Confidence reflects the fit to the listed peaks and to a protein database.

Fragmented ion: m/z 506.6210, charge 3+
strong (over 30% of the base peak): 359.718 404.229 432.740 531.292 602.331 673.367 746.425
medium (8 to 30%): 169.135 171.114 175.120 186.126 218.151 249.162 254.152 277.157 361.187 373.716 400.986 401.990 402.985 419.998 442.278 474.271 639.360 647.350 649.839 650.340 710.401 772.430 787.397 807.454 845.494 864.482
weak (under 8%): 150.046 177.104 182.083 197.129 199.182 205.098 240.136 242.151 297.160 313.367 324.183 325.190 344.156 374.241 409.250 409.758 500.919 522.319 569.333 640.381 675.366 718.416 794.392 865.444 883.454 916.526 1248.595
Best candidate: YLAK[Carbamidomethyl]NVVAAGLADR
Assignment confidence: 0.70
Annotation: 175.120 -> y1 +R; 361.187 -> y3 +AD; 474.271 -> y4 +L; 531.292 -> y5 +G; 602.331 -> y6 +A; 673.367 -> y7 +A; 772.430 -> y8 +V; 277.157 -> b2 +YL; 647.350 -> b5 +AK[Carbamidomethyl]N; 324.183 -> b5++; 746.425 -> b6 +V; 373.716 -> b6++; 845.494 -> b7 +V; 916.526 -> b8 +A; 344.156 -> y3-NH3; 249.162 -> a2; 171.114 -> VA internal; 242.151 -> VAA internal

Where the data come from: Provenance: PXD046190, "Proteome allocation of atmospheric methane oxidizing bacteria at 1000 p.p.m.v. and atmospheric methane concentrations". Organisms in this study: Methylocystis rosea SV97 and Methylocapsa palsarum. Experimental condition: strain: MG08; material: cells from filter culture. Enzyme: trypsin. Instrument = Orbitrap Exploris 480; fragmentation = HCD.